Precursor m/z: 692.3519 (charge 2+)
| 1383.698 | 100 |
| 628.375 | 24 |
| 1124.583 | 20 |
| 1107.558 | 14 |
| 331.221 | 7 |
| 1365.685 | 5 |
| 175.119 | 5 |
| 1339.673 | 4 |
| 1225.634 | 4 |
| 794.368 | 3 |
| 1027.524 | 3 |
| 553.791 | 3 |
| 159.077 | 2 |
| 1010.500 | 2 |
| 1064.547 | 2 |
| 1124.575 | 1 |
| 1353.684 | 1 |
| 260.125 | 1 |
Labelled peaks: y1 +R 175.119; y2 +R 331.221; y9 1027.524; y10 +P 1124.583; y11 +T 1225.634; b2 +SA 159.077; b3 +T 260.125; y9-NH3 1010.500; y10-NH3 1107.558; y10-H2O++ 553.791; parent 1383.698
Interpretation: SATPPAQSPTDRR, 0.90
Modified residues: none; Error: -0.7 ppm; Cleavages seen: 5 of 12; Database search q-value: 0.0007; Protein match: Aminotransferase (SRIMR7_22210, A0ABY3Z8T3); Location: 5-17; Peptide ends: one end was not made by the enzyme

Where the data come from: Material from Streptomyces rimosus subsp. rimosus was analysed. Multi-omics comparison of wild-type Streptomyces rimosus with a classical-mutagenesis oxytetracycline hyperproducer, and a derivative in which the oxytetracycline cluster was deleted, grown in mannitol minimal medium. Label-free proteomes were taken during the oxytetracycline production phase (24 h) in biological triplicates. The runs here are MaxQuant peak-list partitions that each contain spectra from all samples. Recorded for this sample: material: cells. Digestion: trypsin. Mass spectrometer: Q Exactive HF. Fragment m/z values are singly charged equivalents where a charge could be assigned, and as recorded otherwise.